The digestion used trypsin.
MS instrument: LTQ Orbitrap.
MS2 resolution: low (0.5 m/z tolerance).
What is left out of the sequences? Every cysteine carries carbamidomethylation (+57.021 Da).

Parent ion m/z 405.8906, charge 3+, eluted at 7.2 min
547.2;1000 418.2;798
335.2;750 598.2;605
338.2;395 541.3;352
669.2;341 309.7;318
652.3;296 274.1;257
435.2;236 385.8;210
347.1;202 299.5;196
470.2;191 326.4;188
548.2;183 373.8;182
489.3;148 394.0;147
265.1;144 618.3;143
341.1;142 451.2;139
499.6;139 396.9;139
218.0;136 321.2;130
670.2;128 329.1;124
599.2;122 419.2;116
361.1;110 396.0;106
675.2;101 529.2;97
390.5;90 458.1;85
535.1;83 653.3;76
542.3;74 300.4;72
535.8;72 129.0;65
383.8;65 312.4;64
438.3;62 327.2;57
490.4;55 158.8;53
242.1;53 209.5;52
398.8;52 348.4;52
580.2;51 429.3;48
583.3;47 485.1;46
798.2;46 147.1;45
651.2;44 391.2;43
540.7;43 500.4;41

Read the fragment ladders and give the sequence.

The precursor at m/z 405.8906, charge 3+, has a neutral mass of 1214.650 Da.

y-ion ladder, read starting at the C-terminus, from H2O plus a proton (19.018):
y1 147.1: +128.1 = K/Q
y2 218.0: +70.9 = A
y3 347.1: +129.1 = E
y4 418.2: +71.1 = A
y5 547.2: +129.0 = E
y6 618.3: +71.1 = A
y7 675.2: +56.9 = G
What is left from the last y ion to MH+: 540.5 = a stretch that the mass alone does not identify

Reading from the N-terminal end, the b series starts at a proton (1.007):
b2 242.1: +241.1 = perhaps K/Q + L/I (order unknown)
b3 341.1: +99.0 = V
b4 470.2: +129.1 = E
b5 541.3: +71.1 = A
b6 598.2: +56.9 = G
b7 669.2: +71.0 = A
b8 798.2: +129.0 = E

Partial sequence: <241.1>VEAGAEAEA(K/Q).

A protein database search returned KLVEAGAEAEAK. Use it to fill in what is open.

Gap 241.1 -> KL (241.179)
The peptide's calculated mass is 1214.651 Da.

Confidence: very strong
What each peak is:
- y1-18, 129.0
- y1, 147.1
- y4(2+), 209.5
- y2, 218.0
- b2, 242.1
- y5(2+), 274.1
- b6(2+), 299.5
- y6(2+), 309.7
- y3-18 or y7-18(2+), 329.1
- b7(2+), 335.2
- y7(2+), 338.2
- b3, 341.1
- y3, 347.1
- y8(2+), 373.8
- y4, 418.2
- y4 M+1, 419.2
- b9(2+), 435.2
- y9(2+), 438.3
- b4, 470.2
- b10(2+), 499.6
- y5-18, 529.2
- b11(2+) or y11-18(2+), 535.1
- b5, 541.3
- b5 M+1, 542.3
- y5, 547.2
- y5 M+1, 548.2
- b6-18, 580.2
- b6, 598.2
- b6 M+1, 599.2
- y6, 618.3
- b7-18, 651.2
- b7-17, 652.3
- b7-17 M+1, 653.3
- b7, 669.2
- b7 M+1, 670.2
- y7, 675.2
- b8, 798.2